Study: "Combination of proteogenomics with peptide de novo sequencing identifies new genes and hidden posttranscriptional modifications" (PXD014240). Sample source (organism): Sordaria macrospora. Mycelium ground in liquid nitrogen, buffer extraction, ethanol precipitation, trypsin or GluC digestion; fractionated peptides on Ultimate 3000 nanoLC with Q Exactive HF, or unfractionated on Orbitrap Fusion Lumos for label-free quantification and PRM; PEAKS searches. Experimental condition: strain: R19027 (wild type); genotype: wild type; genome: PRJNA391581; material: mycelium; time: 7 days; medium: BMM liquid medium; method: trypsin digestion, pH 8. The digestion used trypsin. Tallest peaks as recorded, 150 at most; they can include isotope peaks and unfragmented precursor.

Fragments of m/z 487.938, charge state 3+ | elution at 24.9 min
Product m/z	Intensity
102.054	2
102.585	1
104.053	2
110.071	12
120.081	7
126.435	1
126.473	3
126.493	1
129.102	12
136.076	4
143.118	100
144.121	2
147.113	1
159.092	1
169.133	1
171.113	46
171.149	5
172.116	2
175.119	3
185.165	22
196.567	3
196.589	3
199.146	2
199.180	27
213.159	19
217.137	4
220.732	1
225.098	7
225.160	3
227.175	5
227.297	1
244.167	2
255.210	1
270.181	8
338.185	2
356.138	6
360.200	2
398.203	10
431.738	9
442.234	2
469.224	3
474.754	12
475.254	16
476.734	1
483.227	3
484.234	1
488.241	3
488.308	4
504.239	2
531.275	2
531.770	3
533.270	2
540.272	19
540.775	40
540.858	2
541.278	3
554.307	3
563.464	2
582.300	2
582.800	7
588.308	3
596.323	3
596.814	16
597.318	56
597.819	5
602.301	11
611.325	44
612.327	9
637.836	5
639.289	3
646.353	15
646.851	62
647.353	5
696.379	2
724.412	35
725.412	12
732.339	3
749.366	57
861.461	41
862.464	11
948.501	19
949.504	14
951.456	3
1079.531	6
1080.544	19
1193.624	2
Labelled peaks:
147.113	y1 +K
398.203	y4 +PD[Dehydrated]G
554.307	y5 +R
611.325	y6 +G
724.412	y7 +L
861.461	y8 +H
948.501	y9 +S
474.754	y9++
1079.531	y10 +M
540.272	y10++
596.814	y11++ +L
646.353	y12++ +V
171.113	b2 +AV
270.181	b3 +V
129.102	y1-H2O
531.275	y10-H2O++
588.308	y11-NH3++
637.836	y12-NH3++
143.118	a2
171.149	int. VV-CO
185.165	int. VL-CO
199.146	int. VV
213.159	int. VL
225.098	int. SH
356.138	int. MSH
469.224	int. LMSH
104.053	imm(M)
110.071	imm(H)
144.121	a2 iso1
172.116	b2 iso1
612.327	y6 iso1
725.412	y7 iso1
862.464	y8 iso1
949.504	y9 iso1
Leading candidate: AVVLMSHLGRPD[Dehydrated]GK
ID confidence: 80%
Neutral mass: 1460.792 Da